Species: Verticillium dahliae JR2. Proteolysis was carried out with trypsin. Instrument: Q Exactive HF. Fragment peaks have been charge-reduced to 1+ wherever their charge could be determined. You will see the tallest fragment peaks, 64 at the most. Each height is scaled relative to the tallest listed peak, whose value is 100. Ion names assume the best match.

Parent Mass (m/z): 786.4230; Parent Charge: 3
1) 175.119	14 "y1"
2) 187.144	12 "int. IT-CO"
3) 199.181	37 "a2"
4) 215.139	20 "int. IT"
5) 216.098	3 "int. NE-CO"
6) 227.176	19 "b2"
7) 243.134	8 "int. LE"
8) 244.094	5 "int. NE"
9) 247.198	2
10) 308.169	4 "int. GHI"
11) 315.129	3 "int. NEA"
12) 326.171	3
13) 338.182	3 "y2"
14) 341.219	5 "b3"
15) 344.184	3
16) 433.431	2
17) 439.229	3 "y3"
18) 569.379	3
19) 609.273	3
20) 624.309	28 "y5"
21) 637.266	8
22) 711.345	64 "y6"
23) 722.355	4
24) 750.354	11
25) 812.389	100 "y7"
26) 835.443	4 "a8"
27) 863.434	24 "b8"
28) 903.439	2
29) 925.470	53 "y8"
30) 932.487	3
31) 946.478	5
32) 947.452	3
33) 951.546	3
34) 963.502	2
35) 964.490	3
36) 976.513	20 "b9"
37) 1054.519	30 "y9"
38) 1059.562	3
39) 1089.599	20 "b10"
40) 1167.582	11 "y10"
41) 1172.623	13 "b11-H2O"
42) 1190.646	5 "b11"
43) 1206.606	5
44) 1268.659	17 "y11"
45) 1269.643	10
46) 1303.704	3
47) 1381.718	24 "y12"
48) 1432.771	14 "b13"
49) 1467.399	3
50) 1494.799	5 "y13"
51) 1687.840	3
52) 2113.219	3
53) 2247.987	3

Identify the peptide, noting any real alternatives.
LLNEAQGHIITLEITSGQTYR
Certainty: 0.99

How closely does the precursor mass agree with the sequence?
The mass error is +3.6 ppm, as the calculated m/z is 786.4202.

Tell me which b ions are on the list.
b2, b3, b8, b9, b10, b11 and b13.

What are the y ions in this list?
y1, y2, y3, y5, y6, y7, y8, y9, y10, y11, y12 and y13.